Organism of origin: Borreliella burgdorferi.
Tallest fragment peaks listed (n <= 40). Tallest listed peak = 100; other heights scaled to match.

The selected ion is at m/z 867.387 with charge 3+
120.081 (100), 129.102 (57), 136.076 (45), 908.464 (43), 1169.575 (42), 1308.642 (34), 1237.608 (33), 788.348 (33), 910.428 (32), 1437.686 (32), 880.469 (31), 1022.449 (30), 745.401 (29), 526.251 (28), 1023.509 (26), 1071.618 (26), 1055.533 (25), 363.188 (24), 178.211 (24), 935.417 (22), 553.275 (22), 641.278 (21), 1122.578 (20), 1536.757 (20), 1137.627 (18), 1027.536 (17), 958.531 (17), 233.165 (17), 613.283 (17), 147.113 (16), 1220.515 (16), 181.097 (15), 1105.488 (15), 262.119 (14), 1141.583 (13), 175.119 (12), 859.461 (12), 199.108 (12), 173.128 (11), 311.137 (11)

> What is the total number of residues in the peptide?
Residue count: 20.

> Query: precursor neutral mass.
It comes to 2599.139 Da, via (m/z − 1.00728) × 3.

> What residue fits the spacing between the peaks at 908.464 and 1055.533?
Between the peaks lies a gap of 147.069, matching phenylalanine (F), for which the residue mass is 147.068.

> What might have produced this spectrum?
FIDRVNYFNFDM(ox)SFFDYSEK (almost certain)

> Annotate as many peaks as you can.
y1 = 147.113 | y3 = 363.188 | y4 = 526.251 | y5 = 641.278 | y6 = 788.348 | y7 = 935.417 | y8 = 1022.449 | b6 = 745.401 | b7 = 908.464 | b8 = 1055.533 | b9 = 1169.575 | y1-H2O = 129.102 | y9-CH4SO = 1105.488 | y10-CH4SO = 1220.515 | a2 = 233.165 | a7 = 880.469 | a8 = 1027.536 | a9 = 1141.583 | int(FN) = 262.119 | int(YF) = 311.137 | imm. F = 120.081 | imm. Y = 136.076